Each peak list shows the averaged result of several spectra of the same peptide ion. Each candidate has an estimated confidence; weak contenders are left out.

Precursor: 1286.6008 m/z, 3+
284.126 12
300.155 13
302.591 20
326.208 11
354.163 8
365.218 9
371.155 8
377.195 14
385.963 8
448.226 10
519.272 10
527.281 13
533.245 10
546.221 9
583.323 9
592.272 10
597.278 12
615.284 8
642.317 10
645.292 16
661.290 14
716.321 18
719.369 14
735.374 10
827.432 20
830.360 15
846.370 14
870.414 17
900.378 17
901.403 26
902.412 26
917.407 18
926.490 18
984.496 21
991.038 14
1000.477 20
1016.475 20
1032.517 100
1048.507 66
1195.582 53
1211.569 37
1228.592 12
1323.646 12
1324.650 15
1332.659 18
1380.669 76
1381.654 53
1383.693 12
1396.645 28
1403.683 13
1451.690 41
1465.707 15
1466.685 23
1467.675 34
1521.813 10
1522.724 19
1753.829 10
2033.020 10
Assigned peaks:
300.155 → b(3)+
377.195 → y(3)+
448.226 → y(4)+
519.272 → y(5)+
661.290 → b(6)+
719.369 → y(7)+
846.370 → b(8)+
900.378 → b(9)-NH3+
917.407 → b(9)+
1016.475 → b(10)+
1032.517 → y(10)+
1195.582 → y(11)+
1228.592 → y(24)++
1323.646 → y(12)+
1324.650 → y(12)+ iso1
1380.669 → y(13)+
1381.654 → y(13)+ iso1
1451.690 → y(14)+
1522.724 → y(15)+
Interpretation: AEVM(ox)DVANAVLDGTDAVM(ox)LSAETAAGQYPSETVAAMAR
Confidence: 0.90
Monoisotopic mass: 3856.7805 Da; Matched intensity: 44%; Cleavages seen: 16 of 37; Protein match: Pyruvate kinase II (pykA, P21599); Organism: Escherichia coli; Residues whose order the peaks leave open: A1-V3, M4-V6, A7-N8, L11-T14, D15-T23, P29-E31, T32-V33, M36-R38

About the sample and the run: Taxonomy: Escherichia coli. Spectra were acquired by HCD fragmentation.